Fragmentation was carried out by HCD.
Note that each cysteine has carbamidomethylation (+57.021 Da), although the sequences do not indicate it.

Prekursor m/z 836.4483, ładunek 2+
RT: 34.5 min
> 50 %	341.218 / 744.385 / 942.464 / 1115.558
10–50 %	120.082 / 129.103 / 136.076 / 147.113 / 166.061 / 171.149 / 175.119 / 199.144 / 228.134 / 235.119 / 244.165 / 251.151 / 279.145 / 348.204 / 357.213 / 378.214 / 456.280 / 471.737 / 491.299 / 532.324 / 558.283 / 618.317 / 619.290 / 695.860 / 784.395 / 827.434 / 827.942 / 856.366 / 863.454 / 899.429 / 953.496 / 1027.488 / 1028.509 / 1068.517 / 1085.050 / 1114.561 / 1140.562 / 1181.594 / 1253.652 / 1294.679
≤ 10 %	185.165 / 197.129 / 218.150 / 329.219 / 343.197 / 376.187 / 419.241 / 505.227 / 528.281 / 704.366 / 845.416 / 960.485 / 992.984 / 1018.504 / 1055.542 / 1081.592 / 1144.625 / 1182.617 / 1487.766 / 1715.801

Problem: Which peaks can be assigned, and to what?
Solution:
- immonium F, 120.08
- y1-H2O, 129.10
- immonium Y, 136.08
- y1, 147.11
- y2, 218.15
- internal LPH, 348.20
- b4, 419.24
- y4, 528.28
- b5, 532.32
- y12 2+, 695.86
- y13 2+, 744.39
- y7, 784.40
- parent-H2O 2+, 827.43
- parent-NH3 2+, 827.94
- y8, 899.43
- y9, 1027.49
- y10, 1140.56
- y11, 1253.65
- y13, 1487.77

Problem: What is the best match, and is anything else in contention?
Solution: ALPHLIQDAGQFYAK
Confidence: secure
Lower-ranked matches: -

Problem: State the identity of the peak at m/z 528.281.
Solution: m/z 528.281 is labelled y4, which refers to the last 4 residues (FYAK), charge 1+.

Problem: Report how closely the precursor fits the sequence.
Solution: From the calculated m/z, 836.4463, an error of +2.4 ppm follows.

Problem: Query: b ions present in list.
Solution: b4 and b5.

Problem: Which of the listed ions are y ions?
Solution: y1, y2, y4, y7, y8, y9, y10, y11, y12 and y13.